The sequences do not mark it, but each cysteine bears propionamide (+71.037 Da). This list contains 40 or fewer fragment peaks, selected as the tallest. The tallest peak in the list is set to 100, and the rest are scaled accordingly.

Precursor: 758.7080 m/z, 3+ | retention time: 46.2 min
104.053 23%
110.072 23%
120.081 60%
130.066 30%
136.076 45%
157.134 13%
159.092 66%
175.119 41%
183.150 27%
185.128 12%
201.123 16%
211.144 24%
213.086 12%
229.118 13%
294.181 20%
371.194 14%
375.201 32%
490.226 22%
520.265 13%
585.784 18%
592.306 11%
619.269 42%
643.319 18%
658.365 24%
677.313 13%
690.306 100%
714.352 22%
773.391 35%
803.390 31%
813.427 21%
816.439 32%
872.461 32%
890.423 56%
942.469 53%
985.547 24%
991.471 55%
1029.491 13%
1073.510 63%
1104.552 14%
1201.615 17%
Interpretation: GYTAIHAVEMPLTSLAEDAER
Confidence in the match: confident, 99%
Mods: none
Formula: C98H156N26O34S
Error: +1.0 ppm
Observed mass: 2273.102 Da
Residues the ladder does not order: G1-H6, A19-E20
Interpreted peaks:
175.119 → y1
375.201 → y3
490.226 → y4
619.269 → y5
690.306 → y6
803.390 → y7
890.423 → y8
991.471 → y9
1104.552 → y10
1201.615 → y11
643.319 → b6
714.352 → b7
813.427 → b8
942.469 → b9
1073.510 → b10
585.784 → b11(2+)
592.306 → y11-H2O(2+)
157.134 → int. AI-CO
183.150 → int. PL-CO
185.128 → int. AI
201.123 → int. SL
211.144 → int. PL
229.118 → int. VE
104.053 → immonium M
110.072 → immonium H
136.076 → immonium Y

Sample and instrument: Digestion: trypsin. MS used: Q Exactive.